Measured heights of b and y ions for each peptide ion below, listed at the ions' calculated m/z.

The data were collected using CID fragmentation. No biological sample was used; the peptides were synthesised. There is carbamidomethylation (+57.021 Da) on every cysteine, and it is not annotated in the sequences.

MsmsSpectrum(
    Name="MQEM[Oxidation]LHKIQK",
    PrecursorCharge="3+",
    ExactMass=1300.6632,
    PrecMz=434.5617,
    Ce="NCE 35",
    mz_values=np.array([585.819, 578.286, 260.106, 457.268, 457.715, 514.257, 516.350, 388.255, 393.667, 389.149, 653.409, 147.113, 327.208, 258.679, 383.750, 766.493, 275.171, 786.327, 914.422, 649.268, 1027.506, 913.529, 1042.571, 138.089]),
    intensity_values=np.array([100, 34, 15, 10, 10, 9, 4, 3, 3, 3, 2, 2, 2, 2, 1, 1, 1, 1, 1, 1, 1, 1, 1, 1]),
    assignment=["y9^2", "b9^2", "b2", "y7^2", "b7^2", "b8^2", "y4", "y3", "b6^2", "b3", "y5", "y1", "y5^2", "y4^2", "y6^2", "y6", "y2", "b6", "b7", "b5", "b8", "y7", "y8", "y2^2"]
)

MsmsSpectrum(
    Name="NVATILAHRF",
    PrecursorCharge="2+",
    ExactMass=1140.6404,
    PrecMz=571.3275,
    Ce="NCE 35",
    mz_values=np.array([488.788, 643.367, 530.283, 928.536, 464.772, 857.499, 459.246, 756.452, 214.119, 322.187, 285.156, 386.203, 820.468, 429.253, 612.372, 514.306, 499.287, 683.409, 378.729, 976.569, 166.086, 1027.605]),
    intensity_values=np.array([100, 100, 82, 70, 64, 52, 48, 41, 27, 23, 18, 12, 12, 10, 9, 7, 6, 6, 5, 1, 1, 1]),
    assignment=["b9^2", "y5", "y4", "y8", "y8^2", "y7", "y3", "y6", "b2", "y2", "b3", "b4", "b8", "y7^2", "b6", "y9^2", "b5", "b7", "y6^2", "b9", "y1", "y9"]
)

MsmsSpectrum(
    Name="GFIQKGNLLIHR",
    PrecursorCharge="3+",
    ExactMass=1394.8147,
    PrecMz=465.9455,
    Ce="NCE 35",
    mz_values=np.array([596.370, 425.262, 539.828, 538.346, 312.178, 858.483, 205.097, 429.745, 475.798, 269.677, 745.399, 318.181, 411.751, 611.359, 213.135, 486.287, 175.119, 971.567, 326.219, 822.494, 651.430, 373.203, 542.829, 574.335, 950.589, 383.240, 669.904, 156.593, 1084.651, 631.356, 765.473, 316.182, 1078.648]),
    intensity_values=np.array([100, 49, 23, 17, 13, 12, 8, 6, 6, 5, 4, 4, 4, 3, 3, 3, 3, 3, 2, 2, 2, 1, 1, 1, 1, 1, 1, 1, 1, 1, 1, 1, 1]),
    assignment=["y10^2", "y3", "y9^2", "y4", "y2", "b8", "b2", "b8^2", "y8^2", "y4^2", "b7", "b3", "y7^2", "b11^2", "y3^2", "b9^2", "y1", "b9", "y5^2", "y7", "y5", "b7^2", "b10^2", "b5", "y8", "y6^2", "y11^2", "y2^2", "b10", "b6", "y6", "b6^2", "y9"]
)

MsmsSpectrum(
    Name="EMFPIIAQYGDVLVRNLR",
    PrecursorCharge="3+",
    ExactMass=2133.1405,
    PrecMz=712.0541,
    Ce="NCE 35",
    mz_values=np.array([864.002, 702.391, 758.933, 937.536, 666.873, 815.475, 602.844, 261.090, 521.312, 408.159, 980.522, 435.288, 731.380, 618.296, 558.347, 802.417, 866.958, 1003.056, 869.568, 930.475, 770.500, 492.801, 329.211, 923.980, 385.753, 1041.616, 288.203, 505.212, 984.595, 402.246, 1093.539, 1204.680, 1150.560]),
    intensity_values=np.array([100, 73, 60, 27, 10, 10, 7, 4, 4, 3, 2, 2, 1, 1, 1, 1, 1, 1, 1, 1, 1, 1, 1, 1, 1, 1, 1, 1, 1, 1, 1, 1, 1]),
    assignment=["y15^2", "y12^2", "y13^2", "y16^2", "y11^2", "y14^2", "y10^2", "b2", "y9^2", "b3", "b17^2", "y7^2", "b6", "b5", "y4", "b7", "b15^2", "y17^2", "y7", "b8", "y6", "y8^2", "y5^2", "b16^2", "y6^2", "y9", "y2", "b4", "y8", "y3", "b9", "y10", "b10"]
)

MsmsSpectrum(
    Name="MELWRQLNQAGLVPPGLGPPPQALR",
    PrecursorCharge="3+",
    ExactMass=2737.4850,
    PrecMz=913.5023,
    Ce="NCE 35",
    mz_values=np.array([600.303, 600.348, 1199.599, 1199.690, 770.409, 770.454, 1539.810, 1539.901, 720.874, 895.972, 835.478, 778.457, 981.025, 952.514, 664.332, 649.883, 1102.637, 551.822, 818.935, 948.047, 948.562, 1005.584, 1282.694, 734.935, 891.505, 1440.742, 681.404, 844.413, 389.732, 584.352, 1239.708, 957.497, 1190.633, 1298.758, 635.822, 867.461, 1078.078, 716.355, 1270.636, 1029.551, 1071.540, 1126.604, 834.483, 1327.658, 503.296, 341.206, 418.243, 560.254, 359.240, 292.679, 374.174, 288.203, 487.299, 1468.863, 479.252, 1411.842, 1961.043, 536.274, 1904.021, 1636.863, 1895.086, 261.090, 1790.937]),
    intensity_values=np.array([100, 100, 43, 43, 35, 35, 22, 22, 16, 10, 8, 8, 6, 5, 4, 4, 4, 3, 2, 2, 2, 2, 2, 2, 1, 1, 1, 1, 1, 1, 1, 1, 1, 1, 1, 1, 1, 1, 1, 1, 1, 1, 1, 1, 1, 1, 1, 1, 1, 1, 1, 1, 1, 1, 1, 1, 1, 1, 1, 1, 1, 1, 1]),
    assignment=["b9^2", "y12^2", "b9", "y12", "b13^2", "y16^2", "b13", "y16", "b12^2", "b16^2", "y8", "y7", "b18^2", "b17^2", "b11^2", "y13^2", "y11", "y11^2", "b14^2", "y19^2", "y9", "y10", "b24^2", "y15^2", "y18^2", "b12", "y6", "b6", "y7^2", "y5", "y23^2", "b7", "b22^2", "y13", "b10^2", "b15^2", "b20^2", "b5", "b10", "b19^2", "b8", "b21^2", "y17^2", "b11", "y10^2", "y6^2", "y8^2", "b4", "y3", "y5^2", "b3", "y2", "y4", "y15", "b7^2", "y14", "b18", "b8^2", "b17", "b14", "y19", "b2", "b16"]
)

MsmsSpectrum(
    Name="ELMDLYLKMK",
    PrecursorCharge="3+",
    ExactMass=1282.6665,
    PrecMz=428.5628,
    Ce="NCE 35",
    mz_values=np.array([455.757, 521.277, 398.243, 341.701, 260.170, 203.628, 519.332, 243.134, 278.153, 577.819, 406.248, 682.396, 602.285, 569.288, 489.201, 503.768, 374.174, 147.113, 765.349, 795.480, 910.507, 878.433, 139.580, 1006.528]),
    intensity_values=np.array([100, 47, 32, 31, 2, 2, 1, 1, 1, 1, 1, 1, 1, 1, 1, 1, 1, 1, 1, 1, 1, 1, 1, 1]),
    assignment=["y7^2", "y8^2", "y6^2", "y5^2", "y4^2", "y3^2", "y4", "b2", "y2", "y9^2", "y3", "y5", "b5", "b9^2", "b4", "b8^2", "b3", "y1", "b6", "y6", "y7", "b7", "y2^2", "b8"]
)

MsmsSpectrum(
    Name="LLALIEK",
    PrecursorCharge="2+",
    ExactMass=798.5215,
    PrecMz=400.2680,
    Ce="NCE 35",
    mz_values=np.array([573.361, 227.175, 686.445, 502.324, 298.213, 389.239, 653.423, 411.297, 147.113, 276.155, 524.381, 343.726, 287.184, 251.665]),
    intensity_values=np.array([100, 30, 8, 5, 3, 3, 1, 1, 1, 1, 1, 1, 1, 1]),
    assignment=["y5", "b2", "y6", "y4", "b3", "y3", "b6", "b4", "y1", "y2", "b5", "y6^2", "y5^2", "y4^2"]
)

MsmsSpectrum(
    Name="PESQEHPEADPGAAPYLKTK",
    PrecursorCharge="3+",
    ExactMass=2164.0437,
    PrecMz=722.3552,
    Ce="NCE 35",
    mz_values=np.array([523.306, 1120.454, 560.731, 749.456, 1045.604, 708.295, 708.805, 969.981, 673.286, 820.493, 797.915, 895.405, 948.551, 891.530, 637.768, 1034.503, 571.236, 503.217, 467.699, 1005.427, 375.231, 227.103, 376.255, 489.340, 959.453, 410.750, 1160.631, 1416.603, 652.403, 838.863, 934.390, 616.338, 729.385, 926.465, 580.819, 314.135, 862.436, 1345.566, 1231.668, 474.779, 248.160, 442.193, 609.257, 446.269, 1274.528, 805.348, 1457.763, 1217.507, 1360.711, 403.177, 245.173]),
    intensity_values=np.array([100, 70, 66, 53, 50, 42, 42, 39, 27, 17, 12, 10, 7, 6, 6, 6, 5, 5, 5, 5, 5, 4, 4, 4, 3, 3, 3, 3, 3, 3, 3, 3, 3, 2, 2, 2, 2, 2, 2, 2, 2, 2, 1, 1, 1, 1, 1, 1, 1, 1, 1]),
    assignment=["y10^2", "b10", "b10^2", "y6", "y10", "b6", "b14^2", "y18^2", "b13^2", "y7", "y15^2", "b17^2", "y9", "y8", "b12^2", "y19^2", "b5", "b9^2", "b8^2", "b9", "y6^2", "b2", "y3", "y4", "b18^2", "y7^2", "y11", "b14", "y5", "b16^2", "b8", "y12^2", "y14^2", "y17^2", "y11^2", "b3", "y16^2", "b13", "y12", "y9^2", "y2", "b4", "b11^2", "y8^2", "b12", "b7", "y14", "b11", "y13", "b7^2", "y4^2"]
)

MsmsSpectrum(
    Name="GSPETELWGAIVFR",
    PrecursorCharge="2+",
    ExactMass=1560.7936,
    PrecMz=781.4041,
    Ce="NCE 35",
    mz_values=np.array([709.377, 662.398, 848.478, 900.410, 421.256, 1141.552, 534.340, 961.562, 714.330, 605.377, 1240.621, 1028.468, 322.187, 1191.652, 1090.604, 957.431, 601.246, 1387.689, 752.893, 472.204, 371.156, 1320.695, 596.330, 1417.747, 481.285, 242.114]),
    intensity_values=np.array([100, 50, 39, 27, 23, 17, 16, 16, 16, 12, 10, 10, 9, 7, 7, 6, 5, 3, 2, 2, 1, 1, 1, 1, 1, 1]),
    assignment=["y12^2", "y6", "y7", "b8", "y3", "b11", "y4", "y8", "b7", "y5", "b12", "b10", "y2", "y10", "y9", "b9", "b6", "b13", "y13^2", "b5", "b4", "y11", "y10^2", "y12", "y8^2", "b3"]
)

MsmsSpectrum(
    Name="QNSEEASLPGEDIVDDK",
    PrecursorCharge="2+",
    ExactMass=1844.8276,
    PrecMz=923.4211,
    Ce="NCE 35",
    mz_values=np.array([987.463, 1187.579, 1100.547, 859.379, 859.392, 1258.616, 1387.659, 704.346, 589.319, 890.410, 476.235, 377.167, 1603.733, 659.263, 1584.702, 1469.675, 746.295, 1370.607, 588.226, 1516.701, 694.333, 1142.496, 330.141, 1257.523, 1699.729, 833.389, 459.183, 262.140, 494.235, 956.432, 802.370, 1013.453, 758.854, 1717.776, 629.812, 594.293, 550.777]),
    intensity_values=np.array([100, 14, 13, 10, 10, 9, 3, 3, 3, 3, 2, 2, 2, 2, 2, 1, 1, 1, 1, 1, 1, 1, 1, 1, 1, 1, 1, 1, 1, 1, 1, 1, 1, 1, 1, 1, 1]),
    assignment=["y9", "y11", "y10", "b8", "y16^2", "y12", "y13", "y6", "y5", "y8", "y4", "y3", "y15", "b6", "b15", "b14", "b7", "b13", "b5", "y14", "y13^2", "b11", "b3", "b12", "b16", "y7", "b4", "y2", "y9^2", "b9", "y15^2", "b10", "y14^2", "y16", "y12^2", "y11^2", "y10^2"]
)

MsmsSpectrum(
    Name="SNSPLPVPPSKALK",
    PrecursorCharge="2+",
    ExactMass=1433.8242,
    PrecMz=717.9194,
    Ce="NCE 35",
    mz_values=np.array([740.466, 936.588, 573.866, 695.372, 617.382, 468.797, 643.414, 1288.726, 499.251, 1146.724, 644.867, 596.304, 370.737, 674.403, 289.114, 1175.642, 459.329, 976.510, 1049.672, 525.340, 839.535, 260.197, 386.167, 588.325, 546.361, 331.234, 889.478, 1233.757, 1104.605, 420.271, 792.425, 202.082]),
    intensity_values=np.array([100, 99, 42, 40, 33, 17, 17, 15, 14, 12, 10, 6, 6, 5, 5, 4, 4, 4, 4, 4, 4, 4, 3, 3, 2, 2, 2, 2, 1, 1, 1, 1]),
    assignment=["y7", "y9", "y11^2", "b7", "y12^2", "y9^2", "y6", "b13", "b5", "y11", "b13^2", "b6", "y7^2", "y13^2", "b3", "b12", "y4", "b10", "y10", "y10^2", "y8", "y2", "b4", "b12^2", "y5", "y3", "b9", "y12", "b11", "y8^2", "b8", "b2"]
)

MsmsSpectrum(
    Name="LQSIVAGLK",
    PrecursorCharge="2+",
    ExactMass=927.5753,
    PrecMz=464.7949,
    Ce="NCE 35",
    mz_values=np.array([687.440, 242.150, 600.408, 487.324, 329.182, 669.393, 388.255, 317.218, 815.499, 782.477, 147.113, 442.266, 260.197, 300.708, 244.166, 541.334, 612.372]),
    intensity_values=np.array([100, 40, 7, 5, 4, 3, 3, 2, 2, 1, 1, 1, 1, 1, 1, 1, 1]),
    assignment=["y7", "b2", "y6", "y5", "b3", "b7", "y4", "y3", "y8", "b8", "y1", "b4", "y2", "y6^2", "y5^2", "b5", "b6"]
)

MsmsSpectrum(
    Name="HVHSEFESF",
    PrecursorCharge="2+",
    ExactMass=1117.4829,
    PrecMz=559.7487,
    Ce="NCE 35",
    mz_values=np.array([477.209, 866.379, 433.693, 253.118, 737.337, 590.268, 369.172, 953.411, 166.086, 529.229, 382.161, 374.194, 745.304, 882.363, 461.226, 237.135, 295.638, 981.431, 658.272, 231.116, 491.219, 441.685]),
    intensity_values=np.array([100, 42, 36, 25, 14, 11, 10, 7, 6, 6, 3, 2, 2, 2, 2, 2, 1, 1, 1, 1, 1, 1]),
    assignment=["b8^2", "b7", "b7^2", "y2", "b6", "b5", "b6^2", "b8", "y1", "y4", "y3", "b3", "y6", "y7", "b4", "b2", "b5^2", "y8", "y5", "b4^2", "y8^2", "y7^2"]
)

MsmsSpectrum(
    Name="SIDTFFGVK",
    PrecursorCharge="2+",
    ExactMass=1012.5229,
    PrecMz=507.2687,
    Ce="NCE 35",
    mz_values=np.array([813.414, 201.123, 698.387, 316.150, 597.340, 450.271, 867.425, 417.198, 303.203, 564.266, 711.335, 147.113, 463.753, 407.211, 246.181, 768.356, 926.498, 299.173, 349.697]),
    intensity_values=np.array([100, 22, 11, 6, 4, 4, 4, 3, 2, 1, 1, 1, 1, 1, 1, 1, 1, 1, 1]),
    assignment=["y7", "b2", "y6", "b3", "y5", "y4", "b8", "b4", "y3", "b5", "b6", "y1", "y8^2", "y7^2", "y2", "b7", "y8", "y5^2", "y6^2"]
)